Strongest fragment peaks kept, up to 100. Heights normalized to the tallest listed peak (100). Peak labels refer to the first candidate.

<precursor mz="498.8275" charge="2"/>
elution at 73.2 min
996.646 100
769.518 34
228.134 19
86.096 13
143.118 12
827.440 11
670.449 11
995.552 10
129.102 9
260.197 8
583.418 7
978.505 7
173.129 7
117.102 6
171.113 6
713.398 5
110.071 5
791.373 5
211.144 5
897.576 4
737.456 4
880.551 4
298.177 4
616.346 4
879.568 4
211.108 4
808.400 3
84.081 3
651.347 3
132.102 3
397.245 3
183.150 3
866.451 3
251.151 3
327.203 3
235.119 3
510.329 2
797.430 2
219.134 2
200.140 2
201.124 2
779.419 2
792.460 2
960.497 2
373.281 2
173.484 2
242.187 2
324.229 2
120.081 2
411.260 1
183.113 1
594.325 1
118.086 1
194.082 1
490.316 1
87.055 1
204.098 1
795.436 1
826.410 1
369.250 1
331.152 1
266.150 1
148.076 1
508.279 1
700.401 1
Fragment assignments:
84.08	imm. K-NH3
86.10	imm. L/I
132.10	y1
200.14	a2
211.11	b2-NH3
228.13	b2
242.19	y2-H2O
260.20	y2
298.18	internal SPL
324.23	internal PLI
327.20	b3
373.28	y3
397.25	internal VSPL
411.26	internal SPLI
490.32	p-NH3 2+
583.42	y5
670.45	y6
737.46	b7
769.52	y7
879.57	y8-H2O
880.55	y8-NH3
897.58	y8
996.65	p
Proposed sequence: VQVSPLIKL (confidence 99%)
Chemical formula: C47H85N11O12; Share of listed intensity explained: 62%; Cleavages seen: 7 of 8; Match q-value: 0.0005; Protein's organism: Homo sapiens; Observed mass: 995.640 Da; Order taken from the database: P5-L6
Probably mixed in: AVNPHLFSL [z=2] - b2 171.11, y2 219.13, y5 616.35, y6 713.40, b7 779.42, y7 827.44, b8 866.45

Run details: Origin (species): Homo sapiens. Digestion: none; peptides measured without protease treatment. Instrument | Orbitrap Fusion.